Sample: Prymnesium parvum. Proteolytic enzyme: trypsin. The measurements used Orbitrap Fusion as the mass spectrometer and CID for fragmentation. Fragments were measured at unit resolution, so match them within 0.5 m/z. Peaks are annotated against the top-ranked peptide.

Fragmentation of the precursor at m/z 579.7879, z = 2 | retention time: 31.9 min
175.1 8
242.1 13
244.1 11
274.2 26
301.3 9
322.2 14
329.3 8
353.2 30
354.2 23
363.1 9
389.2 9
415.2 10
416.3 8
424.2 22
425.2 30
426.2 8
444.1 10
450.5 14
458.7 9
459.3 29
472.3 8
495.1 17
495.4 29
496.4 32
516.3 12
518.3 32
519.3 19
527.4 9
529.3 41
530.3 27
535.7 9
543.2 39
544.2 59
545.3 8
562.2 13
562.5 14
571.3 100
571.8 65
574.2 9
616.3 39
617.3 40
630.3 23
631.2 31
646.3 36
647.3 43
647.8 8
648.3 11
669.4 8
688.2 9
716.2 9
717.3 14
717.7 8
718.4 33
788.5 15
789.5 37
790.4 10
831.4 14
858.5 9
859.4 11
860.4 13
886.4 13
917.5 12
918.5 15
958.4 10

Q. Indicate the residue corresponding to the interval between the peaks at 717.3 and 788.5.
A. The gap equals 71.2 and corresponds to alanine (A), which has a residue mass of 71.0.

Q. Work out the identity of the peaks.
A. {"175.1": "y(1) +R", "274.2": "y(2) +V", "389.2": "y(3) +D", "518.3": "y(4) +E", "646.3": "y(5) +Q", "717.3": "y(6) +A", "788.5": "y(7) +A", "458.7": "y(8)^2 +Q", "353.2": "b(3)-H2O", "424.2": "b(4)-H2O", "425.2": "b(4)-NH3", "571.8": "p-NH3^2", "426.2": "b(4)-NH3 iso1"}

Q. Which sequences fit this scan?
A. ELQAAQEDVR (secure)

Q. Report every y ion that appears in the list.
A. y1, y2, y3, y4, y5, y6, y7 and y8.

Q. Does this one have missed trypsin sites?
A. None.

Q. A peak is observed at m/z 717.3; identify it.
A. The peak at m/z 717.3 is assigned to y(6), which represents the last 6 residues (AQEDVR), charge 1+.

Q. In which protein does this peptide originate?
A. WW domain-containing protein (AB1Y20_008113, A0AB34IVN4), residues 131 to 140.